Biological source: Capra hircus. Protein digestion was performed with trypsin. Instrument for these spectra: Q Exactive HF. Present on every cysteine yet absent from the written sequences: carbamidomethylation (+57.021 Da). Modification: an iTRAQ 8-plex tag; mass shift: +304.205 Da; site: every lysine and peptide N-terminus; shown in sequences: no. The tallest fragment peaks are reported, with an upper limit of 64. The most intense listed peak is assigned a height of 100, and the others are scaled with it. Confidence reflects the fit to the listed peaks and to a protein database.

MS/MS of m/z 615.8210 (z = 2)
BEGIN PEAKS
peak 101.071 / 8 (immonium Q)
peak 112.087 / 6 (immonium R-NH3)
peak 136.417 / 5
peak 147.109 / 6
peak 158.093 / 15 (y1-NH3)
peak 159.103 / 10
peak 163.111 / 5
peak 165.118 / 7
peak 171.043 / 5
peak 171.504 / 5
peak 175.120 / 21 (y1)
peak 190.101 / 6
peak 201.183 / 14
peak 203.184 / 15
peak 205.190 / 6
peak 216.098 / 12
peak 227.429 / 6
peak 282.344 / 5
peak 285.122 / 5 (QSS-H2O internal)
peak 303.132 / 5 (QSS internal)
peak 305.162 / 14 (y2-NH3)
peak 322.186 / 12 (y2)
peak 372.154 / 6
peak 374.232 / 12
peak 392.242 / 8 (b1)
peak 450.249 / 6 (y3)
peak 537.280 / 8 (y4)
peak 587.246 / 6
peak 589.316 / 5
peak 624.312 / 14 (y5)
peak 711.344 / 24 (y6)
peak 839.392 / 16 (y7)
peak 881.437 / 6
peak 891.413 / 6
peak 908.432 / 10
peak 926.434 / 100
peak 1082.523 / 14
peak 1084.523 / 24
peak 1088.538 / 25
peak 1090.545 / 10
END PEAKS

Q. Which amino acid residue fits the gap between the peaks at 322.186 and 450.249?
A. Gap: 128.063 | Match: glutamine (Q) | Residue mass: 128.059

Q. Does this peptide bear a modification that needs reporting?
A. The answer is no.

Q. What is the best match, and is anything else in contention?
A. {"SQSSSQFR": "very high, 99%"}

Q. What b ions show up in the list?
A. b1.

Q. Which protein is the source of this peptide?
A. Serine/threonine-protein phosphatase 2A 56 kDa regulatory subunit (PPP2R5E, A0A452G2S7), residues 30 to 37.

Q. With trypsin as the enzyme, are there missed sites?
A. No.